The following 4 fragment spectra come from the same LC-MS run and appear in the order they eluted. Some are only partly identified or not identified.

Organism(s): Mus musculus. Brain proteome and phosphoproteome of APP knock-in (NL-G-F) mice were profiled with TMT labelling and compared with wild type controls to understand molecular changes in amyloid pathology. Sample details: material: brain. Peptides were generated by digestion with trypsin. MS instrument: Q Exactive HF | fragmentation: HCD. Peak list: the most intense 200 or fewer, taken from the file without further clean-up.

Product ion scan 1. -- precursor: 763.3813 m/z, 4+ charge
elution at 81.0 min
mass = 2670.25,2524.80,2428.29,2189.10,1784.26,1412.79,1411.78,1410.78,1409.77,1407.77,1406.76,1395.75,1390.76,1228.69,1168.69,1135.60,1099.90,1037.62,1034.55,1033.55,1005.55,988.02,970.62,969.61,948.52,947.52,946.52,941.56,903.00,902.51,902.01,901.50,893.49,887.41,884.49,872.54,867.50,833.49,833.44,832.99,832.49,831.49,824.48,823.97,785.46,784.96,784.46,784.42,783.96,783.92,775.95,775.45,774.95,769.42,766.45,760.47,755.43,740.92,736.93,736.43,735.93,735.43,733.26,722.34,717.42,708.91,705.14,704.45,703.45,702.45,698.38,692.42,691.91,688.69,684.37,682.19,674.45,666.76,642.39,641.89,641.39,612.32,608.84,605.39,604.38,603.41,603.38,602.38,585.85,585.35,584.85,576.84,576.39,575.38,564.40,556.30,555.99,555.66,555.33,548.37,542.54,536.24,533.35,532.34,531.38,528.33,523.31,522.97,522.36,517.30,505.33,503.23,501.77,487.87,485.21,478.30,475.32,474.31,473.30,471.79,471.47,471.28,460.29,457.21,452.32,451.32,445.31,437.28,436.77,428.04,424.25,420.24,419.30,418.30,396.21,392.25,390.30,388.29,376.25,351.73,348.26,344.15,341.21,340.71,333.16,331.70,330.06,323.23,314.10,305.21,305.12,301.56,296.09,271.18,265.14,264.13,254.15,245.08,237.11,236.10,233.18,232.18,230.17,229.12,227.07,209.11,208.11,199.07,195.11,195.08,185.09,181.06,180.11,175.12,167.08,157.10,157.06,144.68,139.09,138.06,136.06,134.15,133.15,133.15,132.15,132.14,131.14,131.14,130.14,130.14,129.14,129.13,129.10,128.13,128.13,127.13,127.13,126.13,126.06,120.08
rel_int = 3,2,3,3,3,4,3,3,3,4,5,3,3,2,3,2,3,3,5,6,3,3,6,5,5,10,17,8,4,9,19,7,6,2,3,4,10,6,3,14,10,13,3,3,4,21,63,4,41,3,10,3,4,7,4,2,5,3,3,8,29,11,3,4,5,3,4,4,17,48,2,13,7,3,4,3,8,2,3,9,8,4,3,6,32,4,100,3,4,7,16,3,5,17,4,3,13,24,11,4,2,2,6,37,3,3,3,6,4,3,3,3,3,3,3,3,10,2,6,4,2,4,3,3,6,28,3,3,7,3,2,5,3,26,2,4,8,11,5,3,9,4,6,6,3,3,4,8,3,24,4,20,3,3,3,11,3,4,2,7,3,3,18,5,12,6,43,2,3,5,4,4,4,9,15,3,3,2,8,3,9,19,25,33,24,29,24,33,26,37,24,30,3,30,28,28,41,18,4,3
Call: (tmtpro)-LGGAVEDSSS(ph)PPSTLNLS(ph)GAHRK(tmtpro) picked at isotope +2
ID confidence: 0.75
Alternative assignments: (tmtpro)-LGGAVEDSS(ph)SPPSTLNLS(ph)GAHRK(tmtpro) picked at isotope +2 (0.20)
The peaks do not settle the modification site.
Protein match: Caytaxin (Atcay, Q8BHE3)
Residues: 37-59
Precursor neutral mass: 3049.496 Da (M+2 peak)
Marked peaks, taking the likeliest candidate:
- 603.38: b4
- 784.46: y12-H3PO4 2+ iso1
- 702.45: b5
- 783.96: y12-H3PO4 2+
- 127.13: reporter
- 130.14: reporter
- 532.34: b3
- 131.14: reporter
- 133.15: reporter
- 604.38: b4 iso1
- 128.13: reporter
- 129.13: reporter
- 132.14: reporter
- 735.93: y11-H3PO4 2+ iso1
- 451.32: y1
- 127.13: reporter
- 128.13: reporter
- 418.30: b1
- 130.14: reporter
- 133.15: reporter
- 129.14: reporter
- 131.14: reporter
- 305.21: whole tag
- 132.15: reporter
- 784.96: y12-H3PO4 2+ iso2
- 134.15: reporter
- 126.13: reporter
- 946.52: b7
- 703.45: b5 iso1
- 575.38: a4
- 584.85: y8-H3PO4 2+
- 831.49: b6
- 692.42: y10-H3PO4 2+ iso1
- 735.43: y11-H3PO4 2+
- 947.52: b7 iso1
- 832.49: b6 iso1
- 475.32: b2
- 641.89: y9-H3PO4 2+ iso1
- 674.45: a5
- 736.43: y11-H3PO4 2+ iso2
- 941.56: y6-H3PO4
- 641.39: y9-H3PO4 2+
- 390.30: a1
- 436.77: y5 2+
- 585.35: y8-H3PO4 2+ iso1
- 691.91: y10-H3PO4 2+
- 533.35: b3 iso1
- 452.32: y1 iso1
- 1033.55: b8
- 833.49: b6 iso2
- 605.39: b4 iso2
- 948.52: b7 iso2
- 576.39: a4 iso1
- 1034.55: b8 iso1
- 785.46: y12-H3PO4 2+ iso3
- 585.85: y8-H3PO4 2+ iso2
- 704.45: b5 iso2
- 872.54: y5
- 344.15: internal-VED
- 784.42: y11 2+
- 471.79: y6-H3PO4 2+ iso1
- 471.28: y6-H3PO4 2+
- 437.28: y5 2+ iso1
- 419.30: b1 iso1
- 1005.55: a8
- 736.93: y11-H3PO4 2+ iso3
- 642.39: y9-H3PO4 2+ iso2
- 1168.69: y8-H3PO4
- 1135.60: y7-NH3

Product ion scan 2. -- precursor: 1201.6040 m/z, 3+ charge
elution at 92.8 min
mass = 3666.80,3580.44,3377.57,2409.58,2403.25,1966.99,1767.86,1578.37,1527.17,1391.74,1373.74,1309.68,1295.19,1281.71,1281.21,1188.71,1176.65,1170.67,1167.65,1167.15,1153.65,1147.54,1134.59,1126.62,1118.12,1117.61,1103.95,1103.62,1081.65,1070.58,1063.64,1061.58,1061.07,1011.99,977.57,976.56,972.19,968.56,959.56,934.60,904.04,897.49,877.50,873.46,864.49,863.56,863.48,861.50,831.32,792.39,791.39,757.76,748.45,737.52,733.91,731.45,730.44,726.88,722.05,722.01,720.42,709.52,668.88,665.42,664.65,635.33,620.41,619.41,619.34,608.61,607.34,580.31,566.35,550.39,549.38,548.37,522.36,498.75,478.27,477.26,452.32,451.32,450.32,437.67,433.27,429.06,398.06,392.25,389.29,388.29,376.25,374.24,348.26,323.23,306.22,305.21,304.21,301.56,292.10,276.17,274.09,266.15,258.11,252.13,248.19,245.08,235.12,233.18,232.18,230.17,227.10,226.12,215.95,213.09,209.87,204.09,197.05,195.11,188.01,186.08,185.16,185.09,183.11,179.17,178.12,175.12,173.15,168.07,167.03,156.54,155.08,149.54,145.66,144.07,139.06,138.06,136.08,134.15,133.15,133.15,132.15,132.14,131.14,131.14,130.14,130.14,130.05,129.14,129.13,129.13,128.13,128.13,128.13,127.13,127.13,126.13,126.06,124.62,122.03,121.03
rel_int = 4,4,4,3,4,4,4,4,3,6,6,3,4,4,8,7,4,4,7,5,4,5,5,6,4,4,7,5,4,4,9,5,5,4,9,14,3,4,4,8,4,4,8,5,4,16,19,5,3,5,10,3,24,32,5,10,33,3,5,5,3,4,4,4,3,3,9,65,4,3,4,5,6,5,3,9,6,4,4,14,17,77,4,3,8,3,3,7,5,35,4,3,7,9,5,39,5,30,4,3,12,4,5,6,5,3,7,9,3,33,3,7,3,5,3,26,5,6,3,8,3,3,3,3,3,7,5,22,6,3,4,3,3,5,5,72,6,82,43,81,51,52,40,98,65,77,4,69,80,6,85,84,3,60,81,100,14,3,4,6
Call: (tmtpro)-K(tmtpro)GS(ph)AEGS(ph)S(ph)DEEGK(tmtpro)LVIDEPAK(tmtpro)
ID confidence: 0.80
Precursor neutral mass: 3601.790 Da
Marked peaks:
- 126.13: reporter
- 131.14: reporter
- 128.13: reporter
- 128.13: reporter
- 134.15: reporter
- 133.15: reporter
- 127.13: reporter
- 129.13: reporter
- 130.14: reporter
- 451.32: y1
- 129.14: reporter
- 619.41: y3
- 130.14: reporter
- 127.13: reporter
- 132.14: reporter
- 132.15: reporter
- 133.15: reporter
- 131.14: reporter
- 305.21: whole tag
- 730.44: y4-H2O
- 737.52: b1
- 748.45: y4
- 863.48: y5
- 452.32: y1 iso1
- 863.56: b3-H3PO4
- 976.56: y6
- 731.45: y4-H2O iso1
- 1063.64: b5-H3PO4
- 620.41: y3 iso1
- 977.57: y6 iso1
- 934.60: b4-H3PO4
- 1188.71: y8
- 522.36: y2
- 129.13: reporter
- 306.22: whole tag iso1
- 258.11: internal-AEG
- 709.52: a1
- 959.56: y12-H2O 2+
- 968.56: y12 2+
- 864.49: y5 iso1
- 904.04: y11 2+
- 128.13: reporter

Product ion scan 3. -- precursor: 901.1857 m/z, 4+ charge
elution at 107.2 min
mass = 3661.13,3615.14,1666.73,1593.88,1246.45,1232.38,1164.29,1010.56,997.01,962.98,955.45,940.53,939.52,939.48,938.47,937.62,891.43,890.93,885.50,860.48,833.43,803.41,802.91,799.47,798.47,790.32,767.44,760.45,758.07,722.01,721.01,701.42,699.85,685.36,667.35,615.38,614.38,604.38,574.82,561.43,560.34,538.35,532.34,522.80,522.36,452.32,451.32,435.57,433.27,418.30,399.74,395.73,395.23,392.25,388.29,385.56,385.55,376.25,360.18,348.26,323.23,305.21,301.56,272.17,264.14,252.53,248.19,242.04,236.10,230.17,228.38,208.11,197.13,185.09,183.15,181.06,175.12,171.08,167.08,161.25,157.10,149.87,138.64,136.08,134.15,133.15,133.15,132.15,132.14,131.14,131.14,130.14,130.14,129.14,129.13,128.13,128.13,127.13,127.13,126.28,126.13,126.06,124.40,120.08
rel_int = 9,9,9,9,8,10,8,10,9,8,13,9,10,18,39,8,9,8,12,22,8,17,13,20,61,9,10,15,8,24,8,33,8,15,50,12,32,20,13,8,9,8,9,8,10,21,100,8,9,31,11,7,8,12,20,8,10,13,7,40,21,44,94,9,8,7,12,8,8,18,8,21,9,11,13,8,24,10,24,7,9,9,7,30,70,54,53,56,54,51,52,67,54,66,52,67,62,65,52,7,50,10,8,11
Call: (tmtpro)-LWYTAAHHT(ph)SLDQSS(ph)PPLSGTSPSYK(tmtpro) picked at isotope +2
ID confidence: 0.25
Alternative assignments: (tmtpro)-LWYTAAHHTS(ph)LDQSS(ph)PPLSGTSPSYK(tmtpro) picked at isotope +2 (0.25); (tmtpro)-LWYTAAHHT(ph)SLDQS(ph)SPPLSGTSPSYK(tmtpro) picked at isotope +2 (0.05); (tmtpro)-LWYTAAHHTS(ph)LDQS(ph)SPPLSGTSPSYK(tmtpro) picked at isotope +2 (0.05)
The peaks do not settle the modification site.
Precursor neutral mass: 3600.714 Da (M+2 peak)
Marked peaks, taking the likeliest candidate:
- 451.32: y1
- 134.15: reporter
- 130.14: reporter
- 128.13: reporter
- 129.14: reporter
- 127.13: reporter
- 128.13: reporter
- 798.47: y4
- 132.15: reporter
- 133.15: reporter
- 130.14: reporter
- 132.14: reporter
- 133.15: reporter
- 129.13: reporter
- 131.14: reporter
- 127.13: reporter
- 131.14: reporter
- 126.13: reporter
- 305.21: whole tag
- 701.42: y3
- 614.38: y2
- 418.30: b1
- 136.08: immonium Y
- 452.32: y1 iso1
- 604.38: b2
- 799.47: y4 iso1
- 885.50: y5
- 615.38: y2 iso1
- 399.74: y4 2+
- 939.52: b5
- 767.44: b3
- 1010.56: b6
- 940.53: b5 iso1
- 891.43: b12 2+ iso1
- 890.93: b12 2+
- 395.23: internal-PPLS

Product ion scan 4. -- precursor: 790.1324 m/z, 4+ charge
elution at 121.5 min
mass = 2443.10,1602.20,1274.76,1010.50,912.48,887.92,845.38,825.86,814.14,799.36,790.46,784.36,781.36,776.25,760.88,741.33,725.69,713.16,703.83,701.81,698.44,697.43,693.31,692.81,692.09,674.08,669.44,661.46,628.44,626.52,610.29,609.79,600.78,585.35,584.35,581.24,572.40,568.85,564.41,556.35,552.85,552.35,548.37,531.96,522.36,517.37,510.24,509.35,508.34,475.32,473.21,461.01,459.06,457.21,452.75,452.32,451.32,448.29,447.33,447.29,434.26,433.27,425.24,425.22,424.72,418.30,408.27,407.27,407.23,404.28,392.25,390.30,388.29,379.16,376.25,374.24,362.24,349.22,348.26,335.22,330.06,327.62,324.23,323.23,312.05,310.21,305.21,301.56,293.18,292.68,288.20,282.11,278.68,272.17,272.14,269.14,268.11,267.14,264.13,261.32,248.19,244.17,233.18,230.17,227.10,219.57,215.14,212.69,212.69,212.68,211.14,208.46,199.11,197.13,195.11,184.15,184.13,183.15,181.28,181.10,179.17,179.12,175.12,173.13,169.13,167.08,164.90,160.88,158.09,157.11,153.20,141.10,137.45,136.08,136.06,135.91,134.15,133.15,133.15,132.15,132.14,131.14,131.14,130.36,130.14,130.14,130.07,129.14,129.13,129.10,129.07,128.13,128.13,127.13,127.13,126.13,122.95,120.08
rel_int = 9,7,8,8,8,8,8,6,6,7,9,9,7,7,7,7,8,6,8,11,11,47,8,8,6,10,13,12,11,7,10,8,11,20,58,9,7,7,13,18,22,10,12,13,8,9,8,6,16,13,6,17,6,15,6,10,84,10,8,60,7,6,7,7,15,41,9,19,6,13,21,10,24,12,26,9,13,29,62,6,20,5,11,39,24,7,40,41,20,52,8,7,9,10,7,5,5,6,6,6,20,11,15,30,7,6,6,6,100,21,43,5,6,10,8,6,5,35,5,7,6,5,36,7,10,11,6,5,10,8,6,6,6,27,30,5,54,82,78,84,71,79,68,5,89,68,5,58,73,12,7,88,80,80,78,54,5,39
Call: (tmtpro)-AAHLPLLT(ph)IEPPSDS(ph)SVDLSDRSDR picked at isotope +2
ID confidence: 0.45
Alternative assignments: (tmtpro)-AAHLPLLT(ph)IEPPSDSS(ph)VDLSDRSDR picked at isotope +2 (0.35); (tmtpro)-AAHLPLLT(ph)IEPPS(ph)DSSVDLSDRSDR picked at isotope +2 (0.05)
The peaks do not settle the modification site.
Protein match: IQ motif and SEC7 domain-containing protein 2 (Iqsec2, Q5DU25)
Residues: 578-602
Precursor neutral mass: 3156.500 Da (M+2 peak)
Marked peaks, taking the likeliest candidate:
- 130.14: reporter
- 128.13: reporter
- 132.15: reporter
- 133.15: reporter
- 127.13: reporter
- 128.13: reporter
- 131.14: reporter
- 133.15: reporter
- 127.13: reporter
- 129.13: reporter
- 132.14: reporter
- 130.14: reporter
- 131.14: reporter
- 348.26: a1
- 447.29: b2
- 129.14: reporter
- 584.35: b3
- 126.13: reporter
- 134.15: reporter
- 292.68: b3 2+
- 697.43: b4
- 305.21: whole tag
- 175.12: y1
- 349.22: b4 2+
- 376.25: b1
- 552.85: b8-H3PO4 2+ iso1
- 585.35: b3 iso1
- 293.18: b3 2+ iso1
- 556.35: a3
- 424.72: y7 2+
- 669.44: a4
- 324.23: internal-LPL
- 698.44: b4 iso1
- 610.29: y11-H3PO4 2+ iso1
- 552.35: b8-H3PO4 2+
- 448.29: b2 iso1
- 158.09: y1-NH3
- 609.79: y11-H3PO4 2+
- 157.11: y1-H2O
- 272.14: y2-H2O
- 425.22: y7 2+ iso1
- 267.14: y4 2+